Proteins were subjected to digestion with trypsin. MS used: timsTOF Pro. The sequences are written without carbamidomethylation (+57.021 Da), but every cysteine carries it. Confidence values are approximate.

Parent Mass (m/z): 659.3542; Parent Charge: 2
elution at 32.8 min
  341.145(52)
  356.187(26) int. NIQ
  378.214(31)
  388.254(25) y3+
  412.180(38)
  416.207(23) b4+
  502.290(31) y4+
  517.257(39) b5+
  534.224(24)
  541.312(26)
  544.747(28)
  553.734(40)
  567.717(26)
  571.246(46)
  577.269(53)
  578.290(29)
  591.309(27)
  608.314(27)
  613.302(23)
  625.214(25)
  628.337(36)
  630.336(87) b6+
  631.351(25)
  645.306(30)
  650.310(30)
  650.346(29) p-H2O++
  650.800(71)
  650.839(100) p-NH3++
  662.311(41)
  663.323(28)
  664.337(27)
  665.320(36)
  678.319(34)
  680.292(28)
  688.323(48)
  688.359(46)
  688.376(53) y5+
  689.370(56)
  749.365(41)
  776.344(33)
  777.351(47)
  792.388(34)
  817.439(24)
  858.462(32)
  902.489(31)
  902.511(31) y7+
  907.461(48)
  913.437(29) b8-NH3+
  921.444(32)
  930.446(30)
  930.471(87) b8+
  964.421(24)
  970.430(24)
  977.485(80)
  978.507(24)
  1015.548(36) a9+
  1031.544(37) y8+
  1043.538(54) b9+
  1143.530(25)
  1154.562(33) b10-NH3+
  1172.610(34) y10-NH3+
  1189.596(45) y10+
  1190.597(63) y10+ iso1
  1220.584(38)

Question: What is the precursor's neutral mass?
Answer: 1316.694 Da, where the mass equals 2 times (m/z − 1.00728).

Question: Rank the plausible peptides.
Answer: KSAETLWNIQK 99%

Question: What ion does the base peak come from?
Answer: The ion p-NH3++ accounts for m/z 650.839: the whole peptide after loss of ammonia.

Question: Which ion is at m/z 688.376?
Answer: The peak at m/z 688.376 comes from y5+, that is, the last 5 residues (WNIQK), charge 1+.